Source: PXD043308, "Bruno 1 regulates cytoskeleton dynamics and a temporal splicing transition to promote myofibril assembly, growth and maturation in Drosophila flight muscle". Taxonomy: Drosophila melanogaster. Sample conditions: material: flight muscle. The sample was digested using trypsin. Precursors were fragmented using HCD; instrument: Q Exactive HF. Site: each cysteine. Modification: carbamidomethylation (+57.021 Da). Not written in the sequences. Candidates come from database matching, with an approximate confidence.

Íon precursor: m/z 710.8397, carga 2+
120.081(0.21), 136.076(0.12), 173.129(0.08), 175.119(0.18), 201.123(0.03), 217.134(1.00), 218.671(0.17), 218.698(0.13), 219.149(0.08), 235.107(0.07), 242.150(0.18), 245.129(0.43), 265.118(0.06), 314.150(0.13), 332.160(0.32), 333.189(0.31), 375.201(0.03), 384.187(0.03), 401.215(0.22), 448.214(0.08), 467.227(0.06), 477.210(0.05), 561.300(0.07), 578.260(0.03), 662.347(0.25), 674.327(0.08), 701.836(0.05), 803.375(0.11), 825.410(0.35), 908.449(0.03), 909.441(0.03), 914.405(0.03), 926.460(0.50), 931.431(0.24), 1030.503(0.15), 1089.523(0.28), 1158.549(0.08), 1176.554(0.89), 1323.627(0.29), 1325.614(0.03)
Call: PFSYTYTIDSAR - 99%
PTMs: none
Chemical formula: C65H93N15O21
Theoretical neutral mass: 1419.6670 Da
Precursor mass error: -1.5 ppm
Bonds covered: 10 of 11
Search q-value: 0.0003
From protein: Larval serum protein 1 alpha chain (Lsp1alpha, P11995)
Precursor neutral mass: 1419.665 Da
Residues the ladder does not order: S10-A11
Annotation: 120.081 (imm(F)), 136.076 (imm(Y)), 175.119 (y1), 217.134 (a2), 235.107 (internal FS), 245.129 (b2), 265.118 (internal YT), 314.150 (b3-H2O), 332.160 (b3), 333.189 (y3), 448.214 (y4), 477.210 (b4-H2O), 561.300 (y5), 578.260 (b5-H2O), 662.347 (y6), 701.836 (parent-H2O++), 825.410 (y7), 908.449 (y8-H2O), 926.460 (y8), 1089.523 (y9), 1158.549 (y10-H2O), 1176.554 (y10), 1323.627 (y11)